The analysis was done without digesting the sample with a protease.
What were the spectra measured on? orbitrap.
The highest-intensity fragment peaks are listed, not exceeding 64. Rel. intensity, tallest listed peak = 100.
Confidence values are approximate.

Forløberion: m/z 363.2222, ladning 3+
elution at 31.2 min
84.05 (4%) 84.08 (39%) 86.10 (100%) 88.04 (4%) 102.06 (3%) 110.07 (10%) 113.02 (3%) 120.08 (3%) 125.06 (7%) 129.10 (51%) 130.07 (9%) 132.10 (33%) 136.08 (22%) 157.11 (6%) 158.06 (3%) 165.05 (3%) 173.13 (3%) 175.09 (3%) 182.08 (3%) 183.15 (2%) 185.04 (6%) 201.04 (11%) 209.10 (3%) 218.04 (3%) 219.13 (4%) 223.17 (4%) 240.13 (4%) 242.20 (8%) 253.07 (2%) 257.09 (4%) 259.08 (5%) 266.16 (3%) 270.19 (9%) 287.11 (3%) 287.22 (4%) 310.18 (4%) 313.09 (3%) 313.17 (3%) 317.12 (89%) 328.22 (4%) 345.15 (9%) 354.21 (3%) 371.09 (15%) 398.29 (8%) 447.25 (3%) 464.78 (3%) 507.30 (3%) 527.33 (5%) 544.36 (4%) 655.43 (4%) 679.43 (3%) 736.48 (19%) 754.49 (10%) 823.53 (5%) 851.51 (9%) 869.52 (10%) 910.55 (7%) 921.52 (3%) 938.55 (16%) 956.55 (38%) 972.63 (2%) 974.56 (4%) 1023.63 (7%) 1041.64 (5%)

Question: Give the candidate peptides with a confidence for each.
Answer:
- RLKEKVDSL (prob. 99%)

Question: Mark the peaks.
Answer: imm L/I 86.10, imm K-NH3 84.08, b8 956.55, y1 132.10, b6-H2O 736.48, b8-H2O 938.55, b6 754.49, b7 869.52, b2 270.19, b7-H2O 851.51, a2 242.20, b3 398.29, b4 527.33, imm E-H2O 84.05, imm D 88.04, y2 219.13, b5 655.43, b5++ 328.22, imm E 102.06

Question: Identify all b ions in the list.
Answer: b2, b3, b4, b5, b6, b7 and b8.